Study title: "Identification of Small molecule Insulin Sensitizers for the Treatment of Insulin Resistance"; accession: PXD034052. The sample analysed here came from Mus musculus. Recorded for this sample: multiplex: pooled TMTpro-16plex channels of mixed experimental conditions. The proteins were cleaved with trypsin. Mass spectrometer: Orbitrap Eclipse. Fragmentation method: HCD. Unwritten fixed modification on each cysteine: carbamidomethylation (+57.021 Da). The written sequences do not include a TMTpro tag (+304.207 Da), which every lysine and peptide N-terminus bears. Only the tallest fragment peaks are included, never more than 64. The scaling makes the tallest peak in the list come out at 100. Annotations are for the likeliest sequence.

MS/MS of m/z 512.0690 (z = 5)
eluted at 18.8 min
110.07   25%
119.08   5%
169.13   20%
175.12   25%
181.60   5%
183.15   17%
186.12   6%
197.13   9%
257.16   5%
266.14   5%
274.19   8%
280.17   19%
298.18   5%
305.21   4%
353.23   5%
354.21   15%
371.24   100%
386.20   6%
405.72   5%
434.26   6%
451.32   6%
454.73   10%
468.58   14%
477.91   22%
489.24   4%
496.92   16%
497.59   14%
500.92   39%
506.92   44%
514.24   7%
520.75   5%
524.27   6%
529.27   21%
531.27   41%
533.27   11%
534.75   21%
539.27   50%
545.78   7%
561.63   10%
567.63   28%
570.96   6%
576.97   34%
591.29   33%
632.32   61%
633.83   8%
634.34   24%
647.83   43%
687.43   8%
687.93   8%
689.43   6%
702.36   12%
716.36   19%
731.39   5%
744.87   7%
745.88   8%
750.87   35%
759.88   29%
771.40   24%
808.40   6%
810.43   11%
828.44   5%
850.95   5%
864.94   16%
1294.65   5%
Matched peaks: 175.12 = y1 +R | 274.19 = y2 +V | 371.24 = y3 +P | 186.12 = y3^2 | 531.27 = y4 +C | 266.14 = y4^2 | 632.32 = y5 +T | 731.39 = y6 +V | 828.44 = y7 +P | 434.26 = b1 +E | 634.34 = b3 +AE | 771.40 = b4 +H | 386.20 = b4^2 | 454.73 = b5^2 +H | 534.75 = b6^2 +C | 591.29 = b7^2 +L | 1294.65 = b8 +L | 647.83 = b8^2 | 716.36 = b9^2 +H | 477.91 = b9^3 | 759.88 = b10^2 +S | 506.92 = b10^3 | 808.40 = b11^2 +P | 539.27 = b11^3 | 864.94 = b12^2 +I | 576.97 = b12^3 | 257.16 = y2-NH3 | 353.23 = y3-H2O | 354.21 = y3-NH3 | 514.24 = y4-NH3 | 810.43 = y7-H2O | 405.72 = y7-H2O^2 | 750.87 = b10-H2O^2 | 169.13 = PV-CO internal | 197.13 = PV internal | 280.17 = SPI-H2O internal | 298.18 = SPI internal | 524.27 = HCLL internal | 110.07 = H immonium | 305.21 = intact tag
Proposed peptides:
1. EAEHHCLLHSPIPVTCPVR: almost certain, 99%
Modified residues: only the fixed ones
Explained intensity: 75%
Backbone bonds with an ion: 17 of 18
From protein: Palmitoyl-protein thioesterase ABHD10, mitochondrial (Abhd10, Q6PE15)
Protein's organism: Mus musculus